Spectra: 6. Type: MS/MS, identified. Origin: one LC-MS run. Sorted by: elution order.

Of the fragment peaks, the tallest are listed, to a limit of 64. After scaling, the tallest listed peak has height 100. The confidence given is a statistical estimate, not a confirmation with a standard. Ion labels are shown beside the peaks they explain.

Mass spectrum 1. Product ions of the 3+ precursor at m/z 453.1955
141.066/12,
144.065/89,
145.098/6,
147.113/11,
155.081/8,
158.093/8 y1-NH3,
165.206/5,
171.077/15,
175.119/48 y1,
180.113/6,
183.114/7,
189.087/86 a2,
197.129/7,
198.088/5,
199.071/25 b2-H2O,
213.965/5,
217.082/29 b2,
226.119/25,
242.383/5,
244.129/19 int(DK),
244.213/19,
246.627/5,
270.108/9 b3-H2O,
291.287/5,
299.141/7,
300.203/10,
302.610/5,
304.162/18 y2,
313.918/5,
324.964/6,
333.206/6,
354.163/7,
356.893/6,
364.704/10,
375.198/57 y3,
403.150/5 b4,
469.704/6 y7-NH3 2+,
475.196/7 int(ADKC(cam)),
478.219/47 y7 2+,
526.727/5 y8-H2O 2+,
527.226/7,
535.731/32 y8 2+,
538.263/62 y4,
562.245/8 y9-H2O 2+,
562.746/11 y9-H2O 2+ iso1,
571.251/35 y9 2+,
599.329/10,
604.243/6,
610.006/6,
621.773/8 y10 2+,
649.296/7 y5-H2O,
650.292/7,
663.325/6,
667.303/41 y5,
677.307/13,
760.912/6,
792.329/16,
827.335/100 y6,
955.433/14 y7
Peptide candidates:
  DTADKC(cam)EYAER | 99%
Elemental formula: C54H84N16O23S | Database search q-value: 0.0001

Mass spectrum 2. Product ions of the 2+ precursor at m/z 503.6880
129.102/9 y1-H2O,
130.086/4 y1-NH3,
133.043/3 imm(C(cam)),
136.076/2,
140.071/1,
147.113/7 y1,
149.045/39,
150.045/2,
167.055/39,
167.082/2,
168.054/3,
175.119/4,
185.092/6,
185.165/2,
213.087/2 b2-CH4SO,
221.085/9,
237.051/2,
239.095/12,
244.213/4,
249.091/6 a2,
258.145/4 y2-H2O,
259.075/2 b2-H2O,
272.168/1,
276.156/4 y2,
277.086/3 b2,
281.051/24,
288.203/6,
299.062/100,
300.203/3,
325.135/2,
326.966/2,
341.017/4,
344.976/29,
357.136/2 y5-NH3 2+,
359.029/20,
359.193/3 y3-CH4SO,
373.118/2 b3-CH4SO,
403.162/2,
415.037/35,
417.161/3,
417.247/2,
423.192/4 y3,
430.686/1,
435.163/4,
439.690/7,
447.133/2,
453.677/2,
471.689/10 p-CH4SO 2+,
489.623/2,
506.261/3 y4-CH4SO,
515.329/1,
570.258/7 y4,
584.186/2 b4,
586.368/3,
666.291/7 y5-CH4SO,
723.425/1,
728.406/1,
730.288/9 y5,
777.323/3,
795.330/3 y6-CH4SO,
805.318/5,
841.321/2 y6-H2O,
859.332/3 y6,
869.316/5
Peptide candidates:
  M(ox)EC(cam)FM(ox)EK | 90%
Elemental formula: C40H63N9O15S3 | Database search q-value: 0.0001 | Taxon: Entamoeba histolytica

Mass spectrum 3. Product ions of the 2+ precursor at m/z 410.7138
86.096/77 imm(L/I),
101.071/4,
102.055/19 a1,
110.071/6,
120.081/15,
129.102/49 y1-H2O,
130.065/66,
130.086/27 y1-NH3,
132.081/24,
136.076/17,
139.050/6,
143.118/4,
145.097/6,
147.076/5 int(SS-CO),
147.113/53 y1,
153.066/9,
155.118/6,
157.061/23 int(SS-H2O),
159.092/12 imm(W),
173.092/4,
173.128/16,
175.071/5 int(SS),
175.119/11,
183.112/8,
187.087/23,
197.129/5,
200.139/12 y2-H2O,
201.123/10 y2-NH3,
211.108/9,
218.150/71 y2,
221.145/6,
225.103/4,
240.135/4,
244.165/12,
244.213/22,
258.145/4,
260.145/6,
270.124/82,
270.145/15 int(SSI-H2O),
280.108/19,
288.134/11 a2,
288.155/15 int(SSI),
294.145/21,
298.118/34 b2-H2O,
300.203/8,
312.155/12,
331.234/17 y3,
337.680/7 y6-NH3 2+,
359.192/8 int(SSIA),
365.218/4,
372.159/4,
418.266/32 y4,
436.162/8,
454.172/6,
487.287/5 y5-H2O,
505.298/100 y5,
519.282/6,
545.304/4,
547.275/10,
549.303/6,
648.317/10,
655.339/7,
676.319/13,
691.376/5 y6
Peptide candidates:
  EWSSIAK | 99%
Elemental formula: C37H57N9O12 | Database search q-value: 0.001 | Taxon: Entamoeba histolytica

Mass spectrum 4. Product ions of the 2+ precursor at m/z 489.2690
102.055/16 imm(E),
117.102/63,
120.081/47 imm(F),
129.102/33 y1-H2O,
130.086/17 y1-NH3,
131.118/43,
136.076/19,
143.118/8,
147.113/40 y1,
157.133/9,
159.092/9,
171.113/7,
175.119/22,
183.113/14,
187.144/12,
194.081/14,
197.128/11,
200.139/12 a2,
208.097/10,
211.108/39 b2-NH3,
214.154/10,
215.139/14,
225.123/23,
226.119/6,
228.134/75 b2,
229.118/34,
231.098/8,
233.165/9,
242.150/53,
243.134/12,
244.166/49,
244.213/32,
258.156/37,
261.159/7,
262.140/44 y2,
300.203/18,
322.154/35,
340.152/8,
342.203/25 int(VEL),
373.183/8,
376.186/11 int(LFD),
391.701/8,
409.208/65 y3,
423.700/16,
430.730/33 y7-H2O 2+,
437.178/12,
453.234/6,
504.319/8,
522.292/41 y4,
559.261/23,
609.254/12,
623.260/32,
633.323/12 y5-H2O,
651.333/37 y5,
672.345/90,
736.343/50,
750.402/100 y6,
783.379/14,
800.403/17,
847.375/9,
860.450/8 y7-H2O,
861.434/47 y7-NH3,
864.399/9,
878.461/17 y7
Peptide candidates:
  VQVELFDK | 99%
Elemental formula: C45H72N10O14 | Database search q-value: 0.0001 | Taxon: Entamoeba histolytica
Probable second peptide in the scan: IQLWDM(ox)R (2+), giving y1 175.119, b2 242.150, y2 322.154, y3 437.178, y4 623.260, y5 736.343, y6 864.399

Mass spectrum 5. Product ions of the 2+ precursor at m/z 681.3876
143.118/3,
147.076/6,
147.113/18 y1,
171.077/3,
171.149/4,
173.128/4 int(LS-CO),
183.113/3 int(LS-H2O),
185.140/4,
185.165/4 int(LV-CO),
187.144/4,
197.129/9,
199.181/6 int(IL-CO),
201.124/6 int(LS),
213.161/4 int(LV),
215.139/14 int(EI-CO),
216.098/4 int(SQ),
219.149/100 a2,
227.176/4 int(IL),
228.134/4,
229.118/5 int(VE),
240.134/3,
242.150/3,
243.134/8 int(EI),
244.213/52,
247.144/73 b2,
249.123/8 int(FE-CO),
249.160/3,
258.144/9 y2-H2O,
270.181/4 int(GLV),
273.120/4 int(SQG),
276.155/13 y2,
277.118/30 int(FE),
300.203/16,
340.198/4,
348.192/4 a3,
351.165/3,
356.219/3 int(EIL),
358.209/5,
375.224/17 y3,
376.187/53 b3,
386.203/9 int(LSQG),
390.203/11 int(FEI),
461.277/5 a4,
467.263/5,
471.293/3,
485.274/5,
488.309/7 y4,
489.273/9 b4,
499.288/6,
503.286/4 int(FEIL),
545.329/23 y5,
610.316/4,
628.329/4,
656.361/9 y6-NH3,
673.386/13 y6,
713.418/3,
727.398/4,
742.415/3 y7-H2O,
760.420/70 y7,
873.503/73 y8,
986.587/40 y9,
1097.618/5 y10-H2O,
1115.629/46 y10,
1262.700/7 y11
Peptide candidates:
  VFEILSQGLVEK | 99%
Elemental formula: C63H104N14O19 | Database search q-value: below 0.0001 | Taxon: Entamoeba histolytica

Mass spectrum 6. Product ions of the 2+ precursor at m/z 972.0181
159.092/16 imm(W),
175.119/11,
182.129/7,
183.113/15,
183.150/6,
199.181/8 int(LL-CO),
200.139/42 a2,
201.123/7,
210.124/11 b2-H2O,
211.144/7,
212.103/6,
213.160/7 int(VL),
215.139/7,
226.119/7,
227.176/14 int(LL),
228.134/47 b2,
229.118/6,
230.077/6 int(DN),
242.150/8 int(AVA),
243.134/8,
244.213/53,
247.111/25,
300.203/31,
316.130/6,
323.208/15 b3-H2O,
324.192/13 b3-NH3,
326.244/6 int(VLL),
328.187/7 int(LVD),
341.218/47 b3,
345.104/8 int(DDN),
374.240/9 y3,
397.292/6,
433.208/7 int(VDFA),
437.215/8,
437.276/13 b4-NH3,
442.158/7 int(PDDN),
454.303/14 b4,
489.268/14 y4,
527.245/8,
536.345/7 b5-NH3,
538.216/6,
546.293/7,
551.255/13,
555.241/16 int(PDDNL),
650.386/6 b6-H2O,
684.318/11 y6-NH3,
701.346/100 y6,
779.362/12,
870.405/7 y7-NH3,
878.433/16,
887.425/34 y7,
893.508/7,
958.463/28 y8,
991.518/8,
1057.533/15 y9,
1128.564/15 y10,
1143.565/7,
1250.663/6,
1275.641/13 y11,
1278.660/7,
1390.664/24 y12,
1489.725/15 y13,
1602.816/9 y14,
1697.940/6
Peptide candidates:
  QVLLVDFAVAWPDDNLK | 99%
Elemental formula: C91H139N21O26 | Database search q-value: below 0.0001

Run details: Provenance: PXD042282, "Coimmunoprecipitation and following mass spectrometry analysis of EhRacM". The sample analysed here came from Entamoeba histolytica HM-1:IMSS. Recorded for this sample: strain: HM-1:IMSS; material: trophozoites; genotype: empty vector (pEhEx-HA mock); treatment: DSP crosslinking; medium: BIS medium; extract: anti-HA co-immunoprecipitation eluate. Proteins were cut into peptides with trypsin. Which instrument? Orbitrap Fusion Lumos.